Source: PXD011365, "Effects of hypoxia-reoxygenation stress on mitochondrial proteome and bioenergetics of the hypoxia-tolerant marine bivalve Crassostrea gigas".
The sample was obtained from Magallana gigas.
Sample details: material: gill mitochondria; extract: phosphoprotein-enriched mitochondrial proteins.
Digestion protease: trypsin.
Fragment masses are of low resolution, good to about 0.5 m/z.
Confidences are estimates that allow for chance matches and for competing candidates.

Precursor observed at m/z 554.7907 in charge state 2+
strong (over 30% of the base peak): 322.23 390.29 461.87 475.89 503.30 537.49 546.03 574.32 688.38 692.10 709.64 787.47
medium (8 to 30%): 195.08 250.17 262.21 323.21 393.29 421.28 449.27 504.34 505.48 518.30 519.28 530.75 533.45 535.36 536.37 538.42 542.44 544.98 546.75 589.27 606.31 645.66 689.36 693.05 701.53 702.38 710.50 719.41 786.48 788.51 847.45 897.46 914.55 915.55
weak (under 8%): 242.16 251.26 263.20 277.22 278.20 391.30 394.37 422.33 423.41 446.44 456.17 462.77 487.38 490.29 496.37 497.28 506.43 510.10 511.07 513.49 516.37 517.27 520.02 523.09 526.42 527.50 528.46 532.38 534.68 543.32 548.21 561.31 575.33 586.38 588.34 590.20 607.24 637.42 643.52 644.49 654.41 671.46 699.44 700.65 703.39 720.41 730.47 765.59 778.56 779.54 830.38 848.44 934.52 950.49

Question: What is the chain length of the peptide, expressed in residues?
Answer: Length: 10 residues.

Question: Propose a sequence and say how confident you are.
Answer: TGYVNAIQSR
How sure: 99%

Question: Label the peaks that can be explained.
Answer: 688.38: y_6, 546.03: p-H2O++, 787.47: y_7, 503.30: y_4, 390.29: y_3, 322.23: b_3, 475.89: y_8++, 574.32: y_5, 689.36: y_6 iso1, 421.28: b_4, 589.27: b_6-NH3, 788.51: y_7 iso1, 606.31: b_6, 504.34: y_4 iso1, 702.38: b_7-NH3, 518.30: b_5-NH3, 262.21: y_2, 393.29: a_4, 719.41: b_7, 847.45: b_8, 535.36: b_5, 575.33: y_5 iso1, 517.27: b_5-H2O, 950.49: y_8, 588.34: b_6-H2O, 391.30: y_3 iso1, 590.20: b_6-NH3 iso1, 720.41: b_7 iso1, 607.24: b_6 iso1, 830.38: b_8-NH3, 703.39: b_7-NH3 iso1, 848.44: b_8 iso1, 934.52: b_9, 422.33: b_4 iso1